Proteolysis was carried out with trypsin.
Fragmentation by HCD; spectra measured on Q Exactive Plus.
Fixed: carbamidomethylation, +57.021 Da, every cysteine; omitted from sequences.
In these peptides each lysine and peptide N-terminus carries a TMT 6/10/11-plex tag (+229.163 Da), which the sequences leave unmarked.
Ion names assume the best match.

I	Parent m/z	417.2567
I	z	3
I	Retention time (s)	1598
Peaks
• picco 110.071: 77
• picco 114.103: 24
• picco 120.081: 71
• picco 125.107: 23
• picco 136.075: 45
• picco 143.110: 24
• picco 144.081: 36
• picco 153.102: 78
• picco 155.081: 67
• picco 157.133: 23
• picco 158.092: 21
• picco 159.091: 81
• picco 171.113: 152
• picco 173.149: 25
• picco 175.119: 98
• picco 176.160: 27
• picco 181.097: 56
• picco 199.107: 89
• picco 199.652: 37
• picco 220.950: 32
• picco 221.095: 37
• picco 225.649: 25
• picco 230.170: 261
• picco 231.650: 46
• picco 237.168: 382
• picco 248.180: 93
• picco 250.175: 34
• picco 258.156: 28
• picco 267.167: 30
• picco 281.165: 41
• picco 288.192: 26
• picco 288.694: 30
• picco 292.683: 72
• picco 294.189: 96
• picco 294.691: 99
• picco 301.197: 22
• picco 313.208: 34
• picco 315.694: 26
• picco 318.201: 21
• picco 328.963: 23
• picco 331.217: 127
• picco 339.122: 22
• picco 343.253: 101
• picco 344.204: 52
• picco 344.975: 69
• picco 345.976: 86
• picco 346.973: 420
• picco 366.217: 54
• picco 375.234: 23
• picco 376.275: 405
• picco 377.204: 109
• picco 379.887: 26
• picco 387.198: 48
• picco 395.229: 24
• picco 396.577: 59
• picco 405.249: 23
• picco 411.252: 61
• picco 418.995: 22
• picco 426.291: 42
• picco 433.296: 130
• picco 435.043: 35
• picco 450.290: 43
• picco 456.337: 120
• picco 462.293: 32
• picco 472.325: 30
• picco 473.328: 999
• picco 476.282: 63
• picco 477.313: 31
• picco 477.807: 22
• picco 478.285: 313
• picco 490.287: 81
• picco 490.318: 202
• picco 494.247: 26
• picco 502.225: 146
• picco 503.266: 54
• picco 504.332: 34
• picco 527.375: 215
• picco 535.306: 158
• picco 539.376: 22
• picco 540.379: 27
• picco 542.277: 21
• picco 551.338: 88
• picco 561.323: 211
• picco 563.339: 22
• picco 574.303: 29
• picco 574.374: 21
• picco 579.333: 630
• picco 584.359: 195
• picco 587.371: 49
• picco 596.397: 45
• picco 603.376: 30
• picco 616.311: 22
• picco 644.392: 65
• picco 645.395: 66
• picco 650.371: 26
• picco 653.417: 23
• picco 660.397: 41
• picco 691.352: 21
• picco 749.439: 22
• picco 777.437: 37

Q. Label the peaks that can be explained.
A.
ion	m/z
y1 +K	376.28
y2 +P	473.33
y2 2+	237.17
y3 +T	574.37
b1 +T	331.22
b2 +F	478.29
b3 +T	579.33
b5 +PT	777.44
y4-H2O	653.42
b3-H2O	561.32
a2	450.29
a3	551.34
a5	749.44
prec-H2O 3+	411.25
immonium F	120.08
whole tag	230.17

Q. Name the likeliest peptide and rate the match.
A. TFTPTPK - 99%
Probably mixed in: M[Oxidation]IIGPGGK [z=3] - y2 433.30, b2 490.29, y3 490.32, y4 587.37, b3 603.38, y5 644.39, b4 660.40